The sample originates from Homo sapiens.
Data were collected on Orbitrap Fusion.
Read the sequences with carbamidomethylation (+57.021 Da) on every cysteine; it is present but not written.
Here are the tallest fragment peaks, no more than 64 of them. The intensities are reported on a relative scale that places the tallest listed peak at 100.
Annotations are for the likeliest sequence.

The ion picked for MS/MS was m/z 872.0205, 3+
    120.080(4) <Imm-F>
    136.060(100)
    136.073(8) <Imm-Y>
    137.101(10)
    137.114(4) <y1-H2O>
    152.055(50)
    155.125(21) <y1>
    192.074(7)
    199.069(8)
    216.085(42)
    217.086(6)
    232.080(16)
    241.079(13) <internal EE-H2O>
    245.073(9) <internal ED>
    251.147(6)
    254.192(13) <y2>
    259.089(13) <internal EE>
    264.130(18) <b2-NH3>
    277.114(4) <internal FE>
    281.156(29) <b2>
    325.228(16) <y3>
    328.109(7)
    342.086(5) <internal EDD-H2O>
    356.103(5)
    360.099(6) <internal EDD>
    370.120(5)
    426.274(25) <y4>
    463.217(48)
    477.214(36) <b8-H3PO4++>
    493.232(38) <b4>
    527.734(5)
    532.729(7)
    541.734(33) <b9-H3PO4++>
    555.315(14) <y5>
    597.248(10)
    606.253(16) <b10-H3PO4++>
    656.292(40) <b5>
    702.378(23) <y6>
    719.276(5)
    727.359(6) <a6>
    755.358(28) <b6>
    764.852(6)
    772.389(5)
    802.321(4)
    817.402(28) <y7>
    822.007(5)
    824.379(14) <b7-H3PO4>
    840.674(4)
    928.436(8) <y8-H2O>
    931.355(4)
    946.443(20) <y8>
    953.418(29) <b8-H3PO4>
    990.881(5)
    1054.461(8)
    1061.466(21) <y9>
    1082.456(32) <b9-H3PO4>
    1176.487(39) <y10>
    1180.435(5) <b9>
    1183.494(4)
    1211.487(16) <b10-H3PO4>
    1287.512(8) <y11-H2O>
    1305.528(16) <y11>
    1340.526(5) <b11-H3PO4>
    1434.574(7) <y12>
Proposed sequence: NR(+10)PDYVS(ph)EEEEDDEDFETAVK(+8), secure
Mods: a heavy SILAC label on R2, phosphorylation on S7 and a heavy SILAC label on K21
Formula: C93[13C]12H155N20[15N]6O49P
Calculated monoisotopic mass: 2613.0399 Da
Explained intensity: 64%
Species: Homo sapiens
Residues the ladder does not order: N1-R2, P3-D4, S7-E9